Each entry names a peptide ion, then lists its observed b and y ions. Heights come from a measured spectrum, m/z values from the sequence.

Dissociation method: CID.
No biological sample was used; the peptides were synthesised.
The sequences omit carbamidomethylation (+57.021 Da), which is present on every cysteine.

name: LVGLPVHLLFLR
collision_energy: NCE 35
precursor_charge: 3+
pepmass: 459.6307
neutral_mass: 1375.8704
masses: [175.119, 213.160, 218.139, 270.181, 274.681, 288.203, 331.223, 358.726, 383.265, 415.268, 435.271, 449.287, 480.318, 497.813, 545.345, 548.355, 554.355, 579.386, 582.866, 632.400, 661.440, 716.445, 798.498, 829.529, 994.620]
heights: [2, 83, 1, 7, 1, 1, 1, 4, 11, 12, 7, 3, 1, 102, 2, 11, 11, 2, 1000, 52, 7, 1, 3, 1, 1]
assignment: ["y1", "b2", "y3++", "b3", "y4++", "y2", "y5++", "b7++", "b4", "b8++", "y3", "y7++", "b5", "y8++", "b10++", "y4", "y9++", "b6", "y10++", "y11++", "y5", "b7", "y6", "b8", "y8"]

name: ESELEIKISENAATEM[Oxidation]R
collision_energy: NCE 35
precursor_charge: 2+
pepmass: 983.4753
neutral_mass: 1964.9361
masses: [322.154, 346.124, 451.197, 459.209, 469.206, 515.277, 552.245, 569.264, 588.251, 623.282, 633.311, 636.820, 672.338, 689.853, 694.319, 701.335, 707.857, 754.375, 758.380, 808.362, 810.917, 829.430, 875.438, 896.419, 918.954, 937.404, 942.514, 1024.436, 1029.546, 1137.521, 1158.589, 1265.615, 1272.632, 1343.669, 1378.699, 1414.706, 1507.742, 1515.754, 1620.826, 1644.796, 1749.869, 1791.832, 1836.901]
heights: [30, 13, 14, 15, 4, 8, 81, 7, 65, 41, 33, 8, 7, 120, 54, 88, 1, 27, 4, 150, 66, 72, 43, 14, 56, 89, 1000, 470, 40, 359, 71, 271, 19, 27, 112, 26, 34, 18, 5, 56, 2, 33, 2]
assignment: ["y2", "b3", "y3", "b4", "y8++", "b9++", "y4", "y10++", "b5", "y5", "y11++", "b11++", "b12++", "y12++", "y6", "b6", "b13++", "y13++", "b14++", "y7", "y14++", "b7", "y15++", "b16++", "y16++", "y8", "b8", "y9", "b9", "y10", "b10", "y11", "b11", "b12", "y12", "b13", "y13", "b14", "y14", "b15", "y15", "b16", "y16"]

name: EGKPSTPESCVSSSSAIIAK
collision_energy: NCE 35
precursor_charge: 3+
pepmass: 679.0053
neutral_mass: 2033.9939
masses: [218.150, 250.129, 258.181, 315.166, 331.234, 349.179, 412.219, 413.701, 432.245, 444.318, 457.217, 481.779, 499.251, 515.355, 537.232, 561.795, 586.766, 600.299, 602.387, 605.311, 630.282, 669.832, 689.419, 697.352, 717.314, 718.359, 760.830, 776.451, 796.349, 812.398, 826.394, 852.891, 860.925, 863.483, 909.433, 913.426, 944.951, 953.483, 962.552, 1122.582, 1172.525, 1259.557, 1346.589, 1520.653]
heights: [38, 6, 5, 48, 126, 10, 3, 6, 39, 98, 25, 57, 24, 115, 76, 81, 163, 139, 269, 72, 135, 242, 232, 6, 50, 169, 41, 380, 66, 18, 84, 130, 73, 1000, 163, 32, 57, 13, 172, 23, 15, 4, 3, 7]
assignment: ["y2", "b5++", "y5++", "b3", "y3", "b7++", "b4", "b8++", "y9++", "y4", "b9++", "y10++", "b5", "y5", "b10++", "y11++", "b11++", "b6", "y6", "y12++", "b12++", "y13++", "y7", "b7", "b14++", "y14++", "b15++", "y8", "b16++", "y16++", "b8", "b17++", "y17++", "y9", "b18++", "b9", "b19++", "y19++", "y10", "y11", "b11", "b12", "b13", "b15"]

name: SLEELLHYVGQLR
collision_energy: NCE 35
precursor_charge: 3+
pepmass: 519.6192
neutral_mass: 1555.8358
masses: [175.119, 201.123, 208.634, 237.145, 286.679, 288.203, 330.166, 368.211, 411.721, 416.262, 436.741, 459.209, 473.283, 493.253, 493.283, 542.787, 549.825, 571.298, 572.293, 572.352, 614.346, 635.327, 685.377, 691.869, 735.409, 735.415, 822.436, 872.474, 985.499, 985.558, 1084.567, 1098.642, 1141.589, 1269.647]
heights: [11, 633, 3, 15, 9, 17, 129, 36, 81, 45, 459, 75, 1000, 385, 385, 272, 229, 33, 212, 212, 763, 18, 88, 10, 203, 203, 77, 24, 152, 152, 10, 1, 2, 1]
assignment: ["y1", "b2", "y3++", "y4++", "y5++", "y2", "b3", "y6++", "b7++", "y3", "y7++", "b4", "y4", "b8++", "y8++", "b9++", "y9++", "b10++", "b5", "y5", "y10++", "b11++", "b6", "b12++", "y12++", "y6", "b7", "y7", "b8", "y8", "b9", "y9", "b10", "b11"]